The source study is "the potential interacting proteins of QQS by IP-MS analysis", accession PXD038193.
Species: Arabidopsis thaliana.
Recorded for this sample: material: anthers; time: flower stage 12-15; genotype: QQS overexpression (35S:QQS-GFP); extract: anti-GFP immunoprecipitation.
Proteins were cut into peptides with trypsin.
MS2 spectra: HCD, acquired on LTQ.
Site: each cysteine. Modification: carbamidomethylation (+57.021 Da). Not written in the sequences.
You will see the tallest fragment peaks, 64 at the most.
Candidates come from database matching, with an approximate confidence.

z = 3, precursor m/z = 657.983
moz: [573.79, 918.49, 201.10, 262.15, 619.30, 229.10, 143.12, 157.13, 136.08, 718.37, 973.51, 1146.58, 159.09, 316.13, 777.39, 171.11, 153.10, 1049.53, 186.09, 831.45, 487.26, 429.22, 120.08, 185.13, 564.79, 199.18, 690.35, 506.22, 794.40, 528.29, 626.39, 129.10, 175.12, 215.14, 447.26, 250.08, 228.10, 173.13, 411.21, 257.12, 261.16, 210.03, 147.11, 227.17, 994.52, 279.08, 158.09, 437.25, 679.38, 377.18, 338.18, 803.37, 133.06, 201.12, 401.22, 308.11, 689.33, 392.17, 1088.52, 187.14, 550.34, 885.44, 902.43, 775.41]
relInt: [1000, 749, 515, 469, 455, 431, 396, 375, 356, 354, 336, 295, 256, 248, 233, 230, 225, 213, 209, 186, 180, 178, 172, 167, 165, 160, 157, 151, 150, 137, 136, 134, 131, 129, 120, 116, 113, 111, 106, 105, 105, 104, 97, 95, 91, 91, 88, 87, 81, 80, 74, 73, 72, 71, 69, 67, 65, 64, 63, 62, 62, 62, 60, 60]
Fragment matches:
175.12: y1 +R
338.18: y2 +Y
437.25: y3 +V
550.34: y4 +I
679.38: y5 +E
794.40: y6 +D
994.52: y8 +SL
186.09: b2 +NA
257.12: b3 +A
411.21: b5 +PG
777.39: y6-NH3
158.09: a2
136.08: imm. Y
Call: NAAPGSTESYSLDEIVYR, 0.90
Elemental formula: C85H130N22O32
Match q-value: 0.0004
Specificity: one end was not made by the enzyme
Order not fixed by the main ion series: N1-A2, P4-G5, S6-Y10, S11-L12